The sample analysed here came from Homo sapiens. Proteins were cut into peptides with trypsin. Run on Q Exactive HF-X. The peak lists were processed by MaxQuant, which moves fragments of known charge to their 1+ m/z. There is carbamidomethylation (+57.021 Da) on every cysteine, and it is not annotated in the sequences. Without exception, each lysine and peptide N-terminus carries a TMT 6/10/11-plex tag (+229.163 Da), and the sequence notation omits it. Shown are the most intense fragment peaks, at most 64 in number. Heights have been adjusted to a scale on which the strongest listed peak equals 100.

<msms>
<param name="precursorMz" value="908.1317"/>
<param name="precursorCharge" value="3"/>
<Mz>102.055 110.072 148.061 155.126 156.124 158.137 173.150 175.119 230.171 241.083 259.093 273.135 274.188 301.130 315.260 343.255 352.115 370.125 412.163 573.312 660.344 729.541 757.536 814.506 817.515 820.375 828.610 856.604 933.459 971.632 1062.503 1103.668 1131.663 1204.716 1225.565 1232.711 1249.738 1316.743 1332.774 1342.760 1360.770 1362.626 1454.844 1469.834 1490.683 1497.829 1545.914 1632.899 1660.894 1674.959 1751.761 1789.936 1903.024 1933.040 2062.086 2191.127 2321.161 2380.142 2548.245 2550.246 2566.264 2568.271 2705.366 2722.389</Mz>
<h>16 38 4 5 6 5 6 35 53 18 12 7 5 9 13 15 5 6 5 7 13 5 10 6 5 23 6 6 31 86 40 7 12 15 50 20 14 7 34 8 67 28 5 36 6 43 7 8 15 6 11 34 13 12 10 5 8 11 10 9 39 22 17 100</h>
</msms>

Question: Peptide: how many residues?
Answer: 19 residues long.

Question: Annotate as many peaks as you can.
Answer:
2722.39	prec
971.63	b5
1360.77	b8
230.17	cleaved tag
1225.57	y10
1497.83	b9
1062.50	y9
110.07	imm H
1469.83	a9
175.12	y1
1332.77	a8
1789.94	b11
933.46	y8
1362.63	y11
820.38	y7
1232.71	b7
102.06	imm E
1204.72	a7
1660.89	b10
343.26	b1
1903.02	b12
315.26	a1
660.34	y6
1131.66	b6
2380.14	y18
1751.76	y14
757.54	b3
301.13	HY internal
1632.90	a10
1342.76	b8-18
2321.16	b16
1103.67	a6
573.31	y5
273.14	HY-28 internal
856.60	b4
1490.68	y12
828.61	a4
729.54	a3
274.19	y2

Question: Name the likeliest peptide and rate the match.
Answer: IGKVDCTQHYELCSGNQVR 99%

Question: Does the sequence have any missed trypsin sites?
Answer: The sequence shows 1: after K3.

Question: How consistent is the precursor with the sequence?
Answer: Since the calculated m/z is 908.1317, the error works out to 0.0 ppm.

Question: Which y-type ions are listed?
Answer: y1, y2, y5, y6, y7, y8, y9, y10, y11, y12, y14 and y18.

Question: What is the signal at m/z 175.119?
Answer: The ion y1 accounts for m/z 175.119: the last residue (R), charge 1+.